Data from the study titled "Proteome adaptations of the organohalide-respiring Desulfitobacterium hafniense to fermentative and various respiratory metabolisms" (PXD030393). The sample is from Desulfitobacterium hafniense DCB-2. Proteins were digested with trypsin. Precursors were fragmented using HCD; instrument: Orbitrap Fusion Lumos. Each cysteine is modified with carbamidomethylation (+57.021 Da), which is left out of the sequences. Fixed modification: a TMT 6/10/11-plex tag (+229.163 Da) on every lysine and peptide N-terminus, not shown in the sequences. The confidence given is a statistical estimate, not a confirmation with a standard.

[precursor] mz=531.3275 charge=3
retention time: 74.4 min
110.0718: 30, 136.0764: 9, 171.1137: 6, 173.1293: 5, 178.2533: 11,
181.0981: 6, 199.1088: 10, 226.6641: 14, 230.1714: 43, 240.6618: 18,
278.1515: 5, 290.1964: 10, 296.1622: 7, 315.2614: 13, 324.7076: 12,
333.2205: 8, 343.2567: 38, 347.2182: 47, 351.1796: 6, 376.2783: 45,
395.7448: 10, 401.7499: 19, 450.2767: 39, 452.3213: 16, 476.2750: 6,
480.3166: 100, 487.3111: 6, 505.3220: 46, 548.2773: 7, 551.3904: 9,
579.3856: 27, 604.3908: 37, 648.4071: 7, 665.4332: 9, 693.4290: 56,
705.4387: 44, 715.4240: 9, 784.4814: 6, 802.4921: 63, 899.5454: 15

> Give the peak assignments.
y1: 376.2783
y2: 505.3220
y3: 604.3908
y4: 705.4387
y5: 802.4921
y5(2+): 401.7499
y6: 899.5454
y6(2+): 450.2767
b1: 343.2567
b2: 480.3166
b2(2+): 240.6618
b3: 579.3856
b3(2+): 290.1964
b4: 693.4290
b4(2+): 347.2182
b5(2+): 395.7448
y2-H2O: 487.3111
y5-H2O: 784.4814
a1: 315.2614
a2: 452.3213
a3: 551.3904
a4: 665.4332
int(PT-CO): 171.1137
int(PT-H2O): 181.0981
int(PT): 199.1088
int(PPT-H2O): 278.1515
int(PPT): 296.1622
int(HVN): 351.1796
immonium H: 110.0718
whole tag: 230.1714

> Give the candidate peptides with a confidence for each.
#1 LHVNPPTVEK (secure, 99%)

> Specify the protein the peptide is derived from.
ATPase associated with various cellular activities AAA_5 (Dhaf_4082, B8FT75), residues 190 to 199.